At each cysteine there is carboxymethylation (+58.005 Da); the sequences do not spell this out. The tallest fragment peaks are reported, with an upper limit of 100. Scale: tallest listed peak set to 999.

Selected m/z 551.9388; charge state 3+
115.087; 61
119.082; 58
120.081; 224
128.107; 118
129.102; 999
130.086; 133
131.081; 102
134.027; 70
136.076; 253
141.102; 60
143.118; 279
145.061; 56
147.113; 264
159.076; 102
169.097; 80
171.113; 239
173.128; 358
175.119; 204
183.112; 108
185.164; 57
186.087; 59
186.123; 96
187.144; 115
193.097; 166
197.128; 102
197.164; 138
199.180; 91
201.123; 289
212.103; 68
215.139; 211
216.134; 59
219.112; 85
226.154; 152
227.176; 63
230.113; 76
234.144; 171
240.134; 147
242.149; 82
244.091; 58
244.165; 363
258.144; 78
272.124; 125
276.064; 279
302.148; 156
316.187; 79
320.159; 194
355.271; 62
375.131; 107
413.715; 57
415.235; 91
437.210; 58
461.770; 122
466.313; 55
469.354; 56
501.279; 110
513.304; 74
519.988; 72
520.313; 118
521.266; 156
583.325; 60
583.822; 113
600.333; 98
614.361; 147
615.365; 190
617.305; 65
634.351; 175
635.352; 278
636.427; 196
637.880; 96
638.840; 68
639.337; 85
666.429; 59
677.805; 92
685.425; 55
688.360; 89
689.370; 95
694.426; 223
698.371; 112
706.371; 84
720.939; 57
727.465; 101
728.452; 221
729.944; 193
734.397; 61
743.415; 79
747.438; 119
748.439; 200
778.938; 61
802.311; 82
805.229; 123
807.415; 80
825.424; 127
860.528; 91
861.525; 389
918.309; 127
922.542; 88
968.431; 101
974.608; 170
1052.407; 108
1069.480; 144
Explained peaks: y1 +K (147.113); y5 (520.313); y7 +GE (706.371); y8 +T (807.415); y9 +C (968.431); y10 +T (1069.480); y13++ +GDI (677.805); b2 +VT (201.123); y1-H2O (129.102); y1-NH3 (130.086); y7-H2O (688.360); b2-H2O (183.112); a2 (173.128)
Peptide call: VTVGDITCTGEGTSKK, 0.90
Mods: only the fixed ones
Precursor error: +1.1 ppm
Matched intensity: 21%
Residues whose order the peaks leave open: V1-T2, G4-I6, G10-E11, G12-K15

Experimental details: The study's record names Callithrix jacchus and Mus musculus. Experimental condition: health: normal; time: adult; extract: postsynaptic density fraction. Digestion enzyme: trypsin. Instrument: Q Exactive HF-X; fragmentation: HCD.